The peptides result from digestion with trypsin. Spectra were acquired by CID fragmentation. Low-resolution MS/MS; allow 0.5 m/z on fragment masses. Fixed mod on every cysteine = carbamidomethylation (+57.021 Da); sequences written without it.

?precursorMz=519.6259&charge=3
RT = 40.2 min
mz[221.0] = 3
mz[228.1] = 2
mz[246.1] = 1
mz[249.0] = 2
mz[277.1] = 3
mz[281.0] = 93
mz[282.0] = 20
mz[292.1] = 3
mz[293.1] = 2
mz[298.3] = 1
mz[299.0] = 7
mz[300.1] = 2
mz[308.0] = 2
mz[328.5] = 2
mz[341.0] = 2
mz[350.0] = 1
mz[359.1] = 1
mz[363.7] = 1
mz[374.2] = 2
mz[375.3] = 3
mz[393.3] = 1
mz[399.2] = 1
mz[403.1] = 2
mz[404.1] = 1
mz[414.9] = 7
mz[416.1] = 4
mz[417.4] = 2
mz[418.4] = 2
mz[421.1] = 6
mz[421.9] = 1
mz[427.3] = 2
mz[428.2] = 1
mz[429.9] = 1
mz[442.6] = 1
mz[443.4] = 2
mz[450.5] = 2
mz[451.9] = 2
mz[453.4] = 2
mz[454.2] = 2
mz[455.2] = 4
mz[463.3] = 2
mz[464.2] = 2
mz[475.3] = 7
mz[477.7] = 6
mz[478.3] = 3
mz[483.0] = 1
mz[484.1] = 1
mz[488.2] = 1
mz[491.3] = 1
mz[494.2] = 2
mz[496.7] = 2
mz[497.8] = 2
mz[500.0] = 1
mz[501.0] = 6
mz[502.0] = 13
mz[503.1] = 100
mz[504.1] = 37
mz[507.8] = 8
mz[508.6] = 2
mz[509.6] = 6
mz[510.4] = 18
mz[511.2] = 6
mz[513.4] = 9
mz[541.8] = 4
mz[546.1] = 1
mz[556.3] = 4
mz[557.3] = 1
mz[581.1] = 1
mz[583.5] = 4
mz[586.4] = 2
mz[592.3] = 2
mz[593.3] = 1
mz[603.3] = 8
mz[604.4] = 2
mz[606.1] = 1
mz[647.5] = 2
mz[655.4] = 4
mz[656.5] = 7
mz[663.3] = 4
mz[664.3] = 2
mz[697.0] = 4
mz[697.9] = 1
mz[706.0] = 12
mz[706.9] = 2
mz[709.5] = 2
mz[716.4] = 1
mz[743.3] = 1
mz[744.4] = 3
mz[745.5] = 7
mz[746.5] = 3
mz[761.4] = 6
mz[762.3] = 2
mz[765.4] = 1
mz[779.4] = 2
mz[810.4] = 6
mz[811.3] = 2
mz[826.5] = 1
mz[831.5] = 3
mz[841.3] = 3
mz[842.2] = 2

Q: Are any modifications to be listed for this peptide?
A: No reportable modification.

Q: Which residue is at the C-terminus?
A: Lysine [K].

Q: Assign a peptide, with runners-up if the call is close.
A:
1. KNEAIVADLQTQVK [0.99]

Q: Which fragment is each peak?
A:
  706.0 b13++ or y13-H2O++
  603.3 y5
  475.3 y4
  556.3 b5
  655.4 b6
  841.3 b8
  831.5 y7
  451.9 y8++
  842.2 b8 M+1
  604.4 y5 M+1
  557.3 b5 M+1